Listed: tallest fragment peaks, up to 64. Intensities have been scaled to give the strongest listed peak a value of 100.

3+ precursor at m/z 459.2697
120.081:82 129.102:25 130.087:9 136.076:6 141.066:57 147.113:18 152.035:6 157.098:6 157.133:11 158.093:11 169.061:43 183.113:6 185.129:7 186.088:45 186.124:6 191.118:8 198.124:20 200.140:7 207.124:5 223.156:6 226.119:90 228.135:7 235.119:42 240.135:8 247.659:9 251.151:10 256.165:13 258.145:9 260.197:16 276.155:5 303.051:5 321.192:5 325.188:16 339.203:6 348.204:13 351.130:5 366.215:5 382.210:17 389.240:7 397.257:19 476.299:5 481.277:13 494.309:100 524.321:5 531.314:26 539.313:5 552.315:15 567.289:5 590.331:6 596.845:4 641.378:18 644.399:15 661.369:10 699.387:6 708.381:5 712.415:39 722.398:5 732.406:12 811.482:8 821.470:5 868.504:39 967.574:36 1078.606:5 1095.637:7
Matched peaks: 147.113 is y1 | 276.155 is y2 | 389.240 is y3 | 531.314 is y5 | 644.399 is y6 | 157.098 is b1 | 228.135 is b2 | 590.331 is b5 | 661.369 is b6 | 732.406 is b7 | 130.087 is y1-NH3 | 258.145 is y2-H2O | 339.203 is b3-NH3 | 129.102 is a1 | 200.140 is a2 | 136.076 is imm(Y)
Matches:
1. [Carbamidomethyl]-VAKAYAALAALEK [leaning]
Precursor neutral mass: 1374.787 Da

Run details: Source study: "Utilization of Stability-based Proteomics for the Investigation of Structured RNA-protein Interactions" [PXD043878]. Sample organism: Homo sapiens. The proteins underwent trypsin digestion. How were the spectra acquired? On Orbitrap Exploris 480, using HCD.